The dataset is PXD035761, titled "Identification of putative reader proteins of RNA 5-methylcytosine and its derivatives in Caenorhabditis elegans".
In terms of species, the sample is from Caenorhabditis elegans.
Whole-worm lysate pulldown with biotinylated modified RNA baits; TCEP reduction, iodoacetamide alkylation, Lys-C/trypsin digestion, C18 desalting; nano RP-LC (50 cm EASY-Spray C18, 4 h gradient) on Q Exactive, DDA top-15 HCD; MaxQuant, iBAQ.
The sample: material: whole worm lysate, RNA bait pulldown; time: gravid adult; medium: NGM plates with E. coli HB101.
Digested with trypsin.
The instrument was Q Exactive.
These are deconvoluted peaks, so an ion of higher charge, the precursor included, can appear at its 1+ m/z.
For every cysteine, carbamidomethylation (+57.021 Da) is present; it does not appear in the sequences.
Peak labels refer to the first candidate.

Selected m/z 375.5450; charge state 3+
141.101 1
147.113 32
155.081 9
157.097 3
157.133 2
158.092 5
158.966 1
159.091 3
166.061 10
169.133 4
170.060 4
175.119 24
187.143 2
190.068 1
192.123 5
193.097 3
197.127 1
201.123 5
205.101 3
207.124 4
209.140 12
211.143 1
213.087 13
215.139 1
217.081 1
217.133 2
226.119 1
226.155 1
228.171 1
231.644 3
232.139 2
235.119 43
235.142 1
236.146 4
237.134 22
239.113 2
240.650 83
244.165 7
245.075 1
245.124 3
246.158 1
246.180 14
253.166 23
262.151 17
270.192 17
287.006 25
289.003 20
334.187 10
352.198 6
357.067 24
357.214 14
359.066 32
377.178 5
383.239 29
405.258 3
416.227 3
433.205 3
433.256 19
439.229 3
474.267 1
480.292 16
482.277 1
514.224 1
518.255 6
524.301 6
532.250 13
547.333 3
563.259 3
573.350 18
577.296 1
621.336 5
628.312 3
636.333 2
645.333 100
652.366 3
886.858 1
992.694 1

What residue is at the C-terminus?
That is lysine (K).

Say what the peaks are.
y1 +K 147.113 | y2 +V 246.180 | y3 +H 383.239 | y3++ 192.123 | y4 +P 480.292 | y4++ 240.650 | b2 +IR 270.192 | b3 +Y 433.256 | b3++ 217.133 | b5 +PD 645.333 | y2-H2O 228.171 | y4-NH3++ 232.139 | b2-NH3 253.166 | b3-NH3 416.227 | b5-NH3 628.312 | a3 405.258 | internal PH-CO 207.124 | internal HV-CO 209.140 | internal PD 213.087 | internal PH 235.119 | internal HV 237.134 | internal PHV 334.187 | internal RYPD 532.250

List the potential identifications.
IRYPDPHVK
Certainty: firm, 99%

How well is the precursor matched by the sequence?
Expected m/z 375.5452; deviation -0.6 ppm.

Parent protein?
Small ribosomal subunit protein eS4 (rps-4, Q9N3X2), residues 146 to 154.

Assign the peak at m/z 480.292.
Assignment for m/z 480.292: y4, i.e. the last 4 residues (PHVK), charge 1+.